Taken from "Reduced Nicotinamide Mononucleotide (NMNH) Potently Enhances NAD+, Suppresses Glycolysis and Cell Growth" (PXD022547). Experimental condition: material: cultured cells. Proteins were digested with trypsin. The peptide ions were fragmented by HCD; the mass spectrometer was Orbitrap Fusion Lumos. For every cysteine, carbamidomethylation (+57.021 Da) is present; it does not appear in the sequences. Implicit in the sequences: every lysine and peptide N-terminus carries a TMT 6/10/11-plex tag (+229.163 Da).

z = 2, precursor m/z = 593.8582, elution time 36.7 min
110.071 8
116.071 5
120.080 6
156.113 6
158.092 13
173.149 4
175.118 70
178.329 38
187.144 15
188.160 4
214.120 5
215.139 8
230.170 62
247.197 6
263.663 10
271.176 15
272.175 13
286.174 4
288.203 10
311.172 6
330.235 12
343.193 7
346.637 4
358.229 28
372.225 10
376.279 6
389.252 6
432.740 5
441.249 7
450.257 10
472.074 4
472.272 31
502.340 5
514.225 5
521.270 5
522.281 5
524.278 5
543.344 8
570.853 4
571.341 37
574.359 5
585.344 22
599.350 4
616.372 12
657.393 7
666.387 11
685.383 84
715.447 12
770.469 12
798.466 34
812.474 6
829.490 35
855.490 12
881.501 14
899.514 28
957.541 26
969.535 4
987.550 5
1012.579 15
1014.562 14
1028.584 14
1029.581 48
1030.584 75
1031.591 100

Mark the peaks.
{"175.118": "y1", "288.203": "y2", "389.252": "y3", "502.340": "y4", "616.372": "y5", "715.447": "y6", "829.490": "y7", "358.229": "b1", "472.272": "b2", "571.341": "b3", "685.383": "b4", "798.466": "b5", "899.514": "b6", "158.092": "y1-17", "271.176": "y2-17", "372.225": "y3-17", "599.350": "y5-17", "881.501": "b6-18", "330.235": "a1", "543.344": "a3", "657.393": "a4", "770.469": "a5", "585.344": "precursor-17(2+)", "187.144": "internal IT-28", "214.120": "internal NV", "215.139": "internal IT", "441.249": "internal NVNI", "230.170": "whole tag"}

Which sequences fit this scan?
{"QNVNITLR": 0.99}

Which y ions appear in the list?
y1, y2, y3, y4, y5, y6 and y7.

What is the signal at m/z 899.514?
The m/z 899.514 peak is b6, meaning the first 6 residues (QNVNIT), charge 1+.

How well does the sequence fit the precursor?
Compared with the calculated m/z (593.8589), the error amounts to -1.2 ppm.

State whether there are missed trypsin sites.
Missed sites: 0.